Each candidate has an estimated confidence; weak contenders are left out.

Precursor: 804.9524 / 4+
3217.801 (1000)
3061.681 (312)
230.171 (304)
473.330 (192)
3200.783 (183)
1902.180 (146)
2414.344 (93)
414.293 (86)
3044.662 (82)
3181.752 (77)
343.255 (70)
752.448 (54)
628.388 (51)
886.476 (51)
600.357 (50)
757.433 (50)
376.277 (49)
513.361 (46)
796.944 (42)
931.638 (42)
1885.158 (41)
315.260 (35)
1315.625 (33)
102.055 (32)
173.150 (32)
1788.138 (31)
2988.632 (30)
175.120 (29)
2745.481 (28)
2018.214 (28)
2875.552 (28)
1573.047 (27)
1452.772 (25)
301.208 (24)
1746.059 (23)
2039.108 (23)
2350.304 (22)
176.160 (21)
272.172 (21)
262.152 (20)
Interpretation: [TMT6plex]-LAVDEEENADNNTK[TMT6plex]ANVTK[TMT6plex]PK[TMT6plex], 99%
Formula: C127[13C]16H238N32[15N]4O46; Monoisotopic mass: 3215.7809 Da; Precursor error: -0.1 ppm; Intensity explained: 36%; Bond coverage: 12 of 20; Species: Homo sapiens; Residues whose order the peaks leave open: E7-D10, N12-T13, K14-V17, T18-K19
Peak identities: 102.06 = immonium E, 230.17 = cleaved tag, 315.26 = a1, 343.26 = b1, 376.28 = y1, 414.29 = b2, 473.33 = y2, 513.36 = b3, 628.39 = b4, 757.43 = b5, 886.48 = b6, 931.64 = y4, 1315.63 = b10, 1573.05 = y8, 1788.14 = y10, 1885.16 = y11-NH3, 1902.18 = y11

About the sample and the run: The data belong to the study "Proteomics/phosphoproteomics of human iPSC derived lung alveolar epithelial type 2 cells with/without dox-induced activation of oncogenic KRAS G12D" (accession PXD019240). Species of origin: Homo sapiens. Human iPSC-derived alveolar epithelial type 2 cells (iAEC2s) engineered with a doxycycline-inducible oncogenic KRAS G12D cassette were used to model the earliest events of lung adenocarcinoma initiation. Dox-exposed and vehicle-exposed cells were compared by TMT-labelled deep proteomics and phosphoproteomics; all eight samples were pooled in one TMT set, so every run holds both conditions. Sample conditions: strain: iPSC line with NKX2-1 GFP and SFTPC tdTomato reporters; material: iPSC-derived alveolar epithelial type 2 cells; genotype: doxycycline-inducible KRAS G12D in AAVS1; extract: whole proteome; tmt mix: doxycycline vs vehicle. Digestion: trypsin. Analysis was carried out on Q Exactive HF-X. Fragment m/z values are singly charged equivalents where a charge could be assigned, and as recorded otherwise.